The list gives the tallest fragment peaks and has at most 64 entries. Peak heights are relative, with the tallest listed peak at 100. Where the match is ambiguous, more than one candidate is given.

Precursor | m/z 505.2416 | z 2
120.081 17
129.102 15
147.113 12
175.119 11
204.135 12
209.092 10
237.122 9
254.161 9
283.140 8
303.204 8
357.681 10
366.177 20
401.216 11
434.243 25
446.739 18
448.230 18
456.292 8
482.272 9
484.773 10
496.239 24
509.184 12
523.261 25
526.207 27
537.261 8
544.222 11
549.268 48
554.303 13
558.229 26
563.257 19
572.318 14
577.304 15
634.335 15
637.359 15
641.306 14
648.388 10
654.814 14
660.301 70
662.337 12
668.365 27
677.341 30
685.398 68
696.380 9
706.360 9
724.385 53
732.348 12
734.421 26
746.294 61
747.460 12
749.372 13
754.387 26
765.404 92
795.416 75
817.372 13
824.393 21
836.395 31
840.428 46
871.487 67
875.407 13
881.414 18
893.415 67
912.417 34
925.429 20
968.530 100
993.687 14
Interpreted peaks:
m/z 120.081: immonium F
m/z 129.102: y1-H2O
m/z 147.113: y1
m/z 303.204: y3
m/z 434.243: y4
m/z 496.239: precursor-H2O++
m/z 549.268: y5
m/z 558.229: b5-H2O
m/z 660.301: y6-NH3
m/z 677.341: y6
m/z 746.294: b7-H2O
m/z 824.393: y7
m/z 881.414: y8
Possible identities:
1) QGFQDMGVK (99%)
Mods: none
Molecular formula: C43H68N12O14S
Error: -1.2 ppm
Matched intensity: 24%
From protein: Inosine-5'-monophosphate dehydrogenase (PPAR00522_LOCUS1861, A0A7S0UKQ8)
Residues: 456-464
Neutral mass: 1008.469 Da
Stretches of unproven order: G7-V8

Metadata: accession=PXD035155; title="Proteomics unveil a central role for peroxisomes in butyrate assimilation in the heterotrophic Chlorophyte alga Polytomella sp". The biological material was derived from Polytomella sp. SAG 198.80. The sample: strain: SAG 198.80; material: cells; medium: HAP medium with acetate (1 gC/L); time: exponential growth phase. The digest was prepared with trypsin. The peptides were measured on Q Exactive HF.